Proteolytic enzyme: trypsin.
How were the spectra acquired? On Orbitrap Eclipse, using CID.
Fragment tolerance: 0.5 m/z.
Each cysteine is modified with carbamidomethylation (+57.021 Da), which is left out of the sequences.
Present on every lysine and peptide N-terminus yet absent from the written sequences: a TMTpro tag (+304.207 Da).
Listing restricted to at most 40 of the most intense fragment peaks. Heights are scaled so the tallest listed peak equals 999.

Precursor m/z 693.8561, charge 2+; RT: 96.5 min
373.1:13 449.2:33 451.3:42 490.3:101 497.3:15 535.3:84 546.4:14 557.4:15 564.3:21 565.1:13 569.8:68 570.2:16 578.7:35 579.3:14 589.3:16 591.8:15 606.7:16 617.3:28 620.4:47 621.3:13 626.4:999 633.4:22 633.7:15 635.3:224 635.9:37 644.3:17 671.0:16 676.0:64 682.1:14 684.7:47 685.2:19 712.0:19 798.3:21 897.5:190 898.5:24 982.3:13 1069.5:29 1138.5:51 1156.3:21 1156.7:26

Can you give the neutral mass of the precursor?
Computed: 1385.698 Da. Method: (m/z − 1.00728) × 2.

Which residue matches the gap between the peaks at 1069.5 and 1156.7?
With a residue mass of 87.0, serine (S) matches the gap of 87.2.

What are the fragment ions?
490.3 → y5
798.3 → b3
897.5 → b4
1069.5 → b6
1156.7 → b7
633.4 → b2-H2O
1138.5 → b7-H2O
684.7 → prec-H2O^2
898.5 → b4 iso1

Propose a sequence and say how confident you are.
WCFVDGSIV
Match probability: 99%
Other contenders: none